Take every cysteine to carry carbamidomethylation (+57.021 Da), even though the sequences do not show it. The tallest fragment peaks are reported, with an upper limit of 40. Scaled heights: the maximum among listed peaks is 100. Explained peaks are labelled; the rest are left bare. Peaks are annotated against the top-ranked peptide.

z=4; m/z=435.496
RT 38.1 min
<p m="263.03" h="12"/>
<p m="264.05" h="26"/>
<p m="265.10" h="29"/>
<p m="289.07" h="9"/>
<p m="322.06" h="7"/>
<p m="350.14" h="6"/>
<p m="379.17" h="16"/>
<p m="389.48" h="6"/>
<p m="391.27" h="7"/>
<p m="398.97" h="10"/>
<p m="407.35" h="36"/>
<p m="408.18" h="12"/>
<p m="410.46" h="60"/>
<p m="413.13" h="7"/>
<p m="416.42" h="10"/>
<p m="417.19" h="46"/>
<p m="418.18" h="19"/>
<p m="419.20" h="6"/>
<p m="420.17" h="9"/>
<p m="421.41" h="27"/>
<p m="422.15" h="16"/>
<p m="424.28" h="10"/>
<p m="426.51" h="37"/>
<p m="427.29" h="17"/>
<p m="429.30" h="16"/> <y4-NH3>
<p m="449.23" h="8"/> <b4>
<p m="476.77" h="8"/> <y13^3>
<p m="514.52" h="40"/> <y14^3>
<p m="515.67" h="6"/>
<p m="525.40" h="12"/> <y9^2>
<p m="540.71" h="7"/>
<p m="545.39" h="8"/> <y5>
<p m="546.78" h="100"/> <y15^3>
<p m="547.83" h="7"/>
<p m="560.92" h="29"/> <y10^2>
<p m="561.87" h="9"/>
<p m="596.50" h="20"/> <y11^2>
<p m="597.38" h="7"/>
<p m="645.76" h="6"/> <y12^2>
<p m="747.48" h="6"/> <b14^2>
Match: TPLHVAAYFGHVSLVK
ID confidence: 99%
PTMs: none
Calculated monoisotopic mass: 1737.9566 Da
Matched intensity: 35%
Bonds covered: 9 of 15
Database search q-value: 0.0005
Order taken from the database: Y8-H11, V12-L14, V15-K16

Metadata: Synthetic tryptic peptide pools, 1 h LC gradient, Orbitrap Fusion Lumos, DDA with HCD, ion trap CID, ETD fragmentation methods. Recorded for this sample: run type: standard; material: synthetic tryptic peptide pool. Frag. method: CID. Low-resolution MS/MS; allow 0.5 m/z on fragment masses. Sample: chemically synthesised peptides.